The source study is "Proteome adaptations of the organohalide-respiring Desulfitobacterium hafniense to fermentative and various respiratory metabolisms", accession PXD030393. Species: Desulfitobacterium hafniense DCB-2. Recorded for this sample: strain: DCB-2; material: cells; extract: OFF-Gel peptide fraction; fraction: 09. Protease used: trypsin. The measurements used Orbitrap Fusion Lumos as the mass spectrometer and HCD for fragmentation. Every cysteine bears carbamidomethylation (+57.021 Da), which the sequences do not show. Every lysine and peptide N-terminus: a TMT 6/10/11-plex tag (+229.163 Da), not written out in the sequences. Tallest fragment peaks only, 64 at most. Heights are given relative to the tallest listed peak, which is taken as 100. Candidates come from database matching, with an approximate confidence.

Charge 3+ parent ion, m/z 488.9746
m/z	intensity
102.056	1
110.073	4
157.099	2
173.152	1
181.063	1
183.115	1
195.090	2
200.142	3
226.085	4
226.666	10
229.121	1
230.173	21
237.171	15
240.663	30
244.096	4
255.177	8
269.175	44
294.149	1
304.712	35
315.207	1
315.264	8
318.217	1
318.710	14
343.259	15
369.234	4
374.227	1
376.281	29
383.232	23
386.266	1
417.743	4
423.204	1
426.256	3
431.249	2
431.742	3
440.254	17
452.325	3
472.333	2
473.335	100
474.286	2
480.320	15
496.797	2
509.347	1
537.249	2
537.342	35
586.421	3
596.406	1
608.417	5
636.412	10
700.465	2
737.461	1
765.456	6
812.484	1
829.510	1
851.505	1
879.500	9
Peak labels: 473.335 is y2+; 269.175 is b3++; 537.342 is b3+; 240.663 is b2++; 376.281 is y1+; 383.232 is b5++; 230.173 is whole tag; 440.254 is b6++; 343.259 is b1+; 480.320 is b2+; 237.171 is y2++; 318.710 is b4++; 636.412 is b4+; 879.500 is b6+; 315.264 is a1+; 765.456 is b5+; 608.417 is a4+; 110.073 is H immonium; 244.096 is internal EN; 226.085 is internal EN-H2O; 431.742 is b6-NH3++; 452.325 is a2+; 586.421 is y3+; 700.465 is y4+; 157.099 is internal GV; 431.249 is b6-H2O++; 496.797 is b7++; 195.090 is internal HG; 737.461 is a5+; 102.056 is E immonium; 851.505 is a6+; 509.347 is a3+; 812.484 is y5-NH3+; 423.204 is internal HGVE; 829.510 is y5+; 374.227 is b5-H2O++; 229.121 is internal VE
Assignment: IHGVENLPK 0.99
Modified residues: only the fixed ones
Formula: C61[13C]8H115N15[15N]2O17
Monoisotopic mass: 1463.8866 Da
Precursor error: +10.5 ppm
Share of listed intensity explained: 84%
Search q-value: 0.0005
Protein: 1-acyl-sn-glycerol-3-phosphate acyltransferase (Dhaf_3386, B8G2Q4)
Measured neutral mass: 1463.902 Da